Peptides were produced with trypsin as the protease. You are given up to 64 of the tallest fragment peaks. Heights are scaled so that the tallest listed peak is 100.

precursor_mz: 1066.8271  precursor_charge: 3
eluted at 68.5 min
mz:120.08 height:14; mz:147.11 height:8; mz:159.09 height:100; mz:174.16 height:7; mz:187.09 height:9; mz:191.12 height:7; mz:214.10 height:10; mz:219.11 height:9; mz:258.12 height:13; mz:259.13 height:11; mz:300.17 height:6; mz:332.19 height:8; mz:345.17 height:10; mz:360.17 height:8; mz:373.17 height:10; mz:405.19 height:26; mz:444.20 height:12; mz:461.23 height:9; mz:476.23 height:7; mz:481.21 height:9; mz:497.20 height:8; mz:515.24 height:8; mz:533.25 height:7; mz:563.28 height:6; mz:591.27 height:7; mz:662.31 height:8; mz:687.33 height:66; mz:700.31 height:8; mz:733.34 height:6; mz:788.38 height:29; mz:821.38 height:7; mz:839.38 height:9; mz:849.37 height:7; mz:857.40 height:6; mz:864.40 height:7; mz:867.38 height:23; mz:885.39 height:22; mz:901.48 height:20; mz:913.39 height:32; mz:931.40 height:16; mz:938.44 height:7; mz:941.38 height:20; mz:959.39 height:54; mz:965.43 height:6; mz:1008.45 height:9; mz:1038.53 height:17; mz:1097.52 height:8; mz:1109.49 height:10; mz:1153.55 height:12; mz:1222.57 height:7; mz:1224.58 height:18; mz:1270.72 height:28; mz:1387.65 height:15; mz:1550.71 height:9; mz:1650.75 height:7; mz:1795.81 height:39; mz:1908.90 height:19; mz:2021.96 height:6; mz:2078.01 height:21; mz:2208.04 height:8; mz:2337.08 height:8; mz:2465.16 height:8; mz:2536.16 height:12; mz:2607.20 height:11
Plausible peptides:
1. FAWWAAEEEGLLGSTYYADHLTPEENAK [near certain, 99%]
Monoisotopic mass: 3197.4618 Da
Precursor error: -0.7 ppm
Share of listed intensity explained: 53%
Bonds covered: 20 of 27
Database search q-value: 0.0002
Assigned peaks:
mz:120.08 height:14 annotation:immonium F; mz:147.11 height:8 annotation:y1; mz:159.09 height:100 annotation:immonium W; mz:174.16 height:7 annotation:?; mz:187.09 height:9 annotation:?; mz:191.12 height:7 annotation:a2; mz:214.10 height:10 annotation:?; mz:219.11 height:9 annotation:b2; mz:258.12 height:13 annotation:int(AW); mz:259.13 height:11 annotation:?; mz:300.17 height:6 annotation:?; mz:332.19 height:8 annotation:y3; mz:345.17 height:10 annotation:int(WW-CO); mz:360.17 height:8 annotation:?; mz:373.17 height:10 annotation:int(WW); mz:405.19 height:26 annotation:b3; mz:444.20 height:12 annotation:y4-NH3; mz:461.23 height:9 annotation:y4; mz:476.23 height:7 annotation:?; mz:481.21 height:9 annotation:?; mz:497.20 height:8 annotation:?; mz:515.24 height:8 annotation:int(AWWA); mz:533.25 height:7 annotation:?; mz:563.28 height:6 annotation:a4; mz:591.27 height:7 annotation:b4; mz:662.31 height:8 annotation:b5; mz:687.33 height:66 annotation:y6; mz:700.31 height:8 annotation:?; mz:733.34 height:6 annotation:b6; mz:788.38 height:29 annotation:y7; mz:821.38 height:7 annotation:?; mz:839.38 height:9 annotation:?; mz:849.37 height:7 annotation:?; mz:857.40 height:6 annotation:?; mz:864.40 height:7 annotation:?; mz:867.38 height:23 annotation:?; mz:885.39 height:22 annotation:?; mz:901.48 height:20 annotation:?; mz:913.39 height:32 annotation:?; mz:931.40 height:16 annotation:?; mz:938.44 height:7 annotation:?; mz:941.38 height:20 annotation:?; mz:959.39 height:54 annotation:?; mz:965.43 height:6 annotation:?; mz:1008.45 height:9 annotation:?; mz:1038.53 height:17 annotation:y9; mz:1097.52 height:8 annotation:?; mz:1109.49 height:10 annotation:?; mz:1153.55 height:12 annotation:y10; mz:1222.57 height:7 annotation:?; mz:1224.58 height:18 annotation:y11; mz:1270.72 height:28 annotation:?; mz:1387.65 height:15 annotation:y12; mz:1550.71 height:9 annotation:y13; mz:1650.75 height:7 annotation:?; mz:1795.81 height:39 annotation:y16; mz:1908.90 height:19 annotation:y17; mz:2021.96 height:6 annotation:y18; mz:2078.01 height:21 annotation:?; mz:2208.04 height:8 annotation:y20; mz:2337.08 height:8 annotation:y21; mz:2465.16 height:8 annotation:?; mz:2536.16 height:12 annotation:?; mz:2607.20 height:11 annotation:?